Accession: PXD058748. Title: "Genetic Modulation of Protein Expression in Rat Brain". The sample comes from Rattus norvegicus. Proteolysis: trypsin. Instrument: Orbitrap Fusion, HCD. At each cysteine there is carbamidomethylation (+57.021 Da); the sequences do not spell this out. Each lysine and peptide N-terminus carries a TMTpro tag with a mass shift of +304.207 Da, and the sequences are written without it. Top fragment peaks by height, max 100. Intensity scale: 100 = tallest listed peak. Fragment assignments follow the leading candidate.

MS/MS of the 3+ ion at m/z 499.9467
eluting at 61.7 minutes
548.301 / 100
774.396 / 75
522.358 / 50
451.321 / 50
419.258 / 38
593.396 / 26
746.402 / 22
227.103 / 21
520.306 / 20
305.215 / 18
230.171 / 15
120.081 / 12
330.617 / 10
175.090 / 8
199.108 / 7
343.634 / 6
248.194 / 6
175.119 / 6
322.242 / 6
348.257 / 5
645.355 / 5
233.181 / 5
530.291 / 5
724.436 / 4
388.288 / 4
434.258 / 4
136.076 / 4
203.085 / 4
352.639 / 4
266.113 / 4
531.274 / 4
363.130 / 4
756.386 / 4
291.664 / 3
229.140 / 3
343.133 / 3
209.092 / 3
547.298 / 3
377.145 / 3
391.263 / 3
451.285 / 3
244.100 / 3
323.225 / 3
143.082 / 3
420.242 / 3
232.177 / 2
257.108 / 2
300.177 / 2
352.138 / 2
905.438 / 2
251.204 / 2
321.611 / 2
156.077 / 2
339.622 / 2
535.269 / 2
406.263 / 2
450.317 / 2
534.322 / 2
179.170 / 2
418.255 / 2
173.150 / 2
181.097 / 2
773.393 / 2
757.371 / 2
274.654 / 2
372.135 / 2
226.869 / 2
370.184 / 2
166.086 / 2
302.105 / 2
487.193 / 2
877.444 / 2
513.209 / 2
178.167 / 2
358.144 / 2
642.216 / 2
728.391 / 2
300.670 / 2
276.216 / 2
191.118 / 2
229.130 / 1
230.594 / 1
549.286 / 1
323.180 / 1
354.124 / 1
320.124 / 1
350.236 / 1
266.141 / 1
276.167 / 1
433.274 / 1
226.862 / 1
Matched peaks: y1 at 451.32, y2 at 522.36, y3 at 593.40, y4 at 724.44, b1 at 419.26, b2 at 548.30, b3 at 645.36, b4 at 774.40, b5 at 905.44, b2-H2O at 530.29, b2-NH3 at 531.27, b4-H2O at 756.39, b4-NH3 at 757.37, a1 at 391.26, a2 at 520.31, a4 at 746.40, a5 at 877.44, internal AA at 143.08, internal MA-CO at 175.09, internal EP-CO at 199.11, internal MA at 203.09, internal EP-H2O at 209.09, internal EP at 227.10, internal PEM at 358.14, tag ion at 305.22
Call: NEPEMAAK, probability 99%
Mods: only the fixed ones
Calculated monoisotopic mass: 1496.8154 Da
Error: +1.9 ppm
Matched intensity: 71%
Taxon: Rattus norvegicus
Residues the ladder does not order: none